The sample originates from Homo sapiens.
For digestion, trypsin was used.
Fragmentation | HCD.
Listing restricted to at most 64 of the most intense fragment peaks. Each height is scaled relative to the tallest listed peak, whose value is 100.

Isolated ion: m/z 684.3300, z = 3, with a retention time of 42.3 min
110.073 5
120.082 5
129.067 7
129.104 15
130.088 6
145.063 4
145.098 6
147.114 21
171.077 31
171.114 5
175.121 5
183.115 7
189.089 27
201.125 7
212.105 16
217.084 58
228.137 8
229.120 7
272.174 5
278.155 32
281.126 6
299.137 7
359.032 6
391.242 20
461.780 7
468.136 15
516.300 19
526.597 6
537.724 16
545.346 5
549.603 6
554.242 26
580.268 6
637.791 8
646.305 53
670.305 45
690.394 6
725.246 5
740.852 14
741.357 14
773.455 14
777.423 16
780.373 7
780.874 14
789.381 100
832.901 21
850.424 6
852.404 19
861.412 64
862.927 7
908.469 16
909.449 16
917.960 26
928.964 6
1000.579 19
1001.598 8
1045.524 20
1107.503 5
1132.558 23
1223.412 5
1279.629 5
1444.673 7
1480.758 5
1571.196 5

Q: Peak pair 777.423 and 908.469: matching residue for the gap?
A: Here the gap is 131.046, a match for methionine (M) with its residue mass of 131.040.

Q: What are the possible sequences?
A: TDLGSPNSFSHMSEGILMK (prob. 99%)

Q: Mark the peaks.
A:
110.073  H immonium
120.082  F immonium
129.104  y1-H2O+
130.088  y1-NH3+
145.063  int(GS)
147.114  y1+
171.114  int(LG)
189.089  a2+
201.125  int(DL-CO)
212.105  int(PN)
217.084  b2+
229.120  int(DL)
278.155  y2+
281.126  int(SPN-H2O)
299.137  int(SPN)
391.242  y3+
637.791  b12++
670.305  int(PNSFSH)
690.394  y6+
740.852  y13++
741.357  y13++ isotope
777.423  y7+
780.373  y14-H2O++
780.874  y14-NH3++
789.381  y14++
832.901  y15++
852.404  y16-H2O++
861.412  y16++
908.469  y8+
909.449  y17-NH3++
917.960  y17++
1045.524  y9+
1132.558  y10+
1279.629  y11+

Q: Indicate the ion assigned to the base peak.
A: m/z: 789.381 | Ion: y14++ | Description: the last 14 residues (PNSFSHMSEGILMK), charge 2+

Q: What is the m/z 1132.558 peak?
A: Peak at m/z 1132.558, assigned y10+: the last 10 residues (SHMSEGILMK), charge 1+.

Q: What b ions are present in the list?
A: b2 and b12.

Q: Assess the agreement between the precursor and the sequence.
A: Theoretical m/z 684.3239; mass error +8.9 ppm.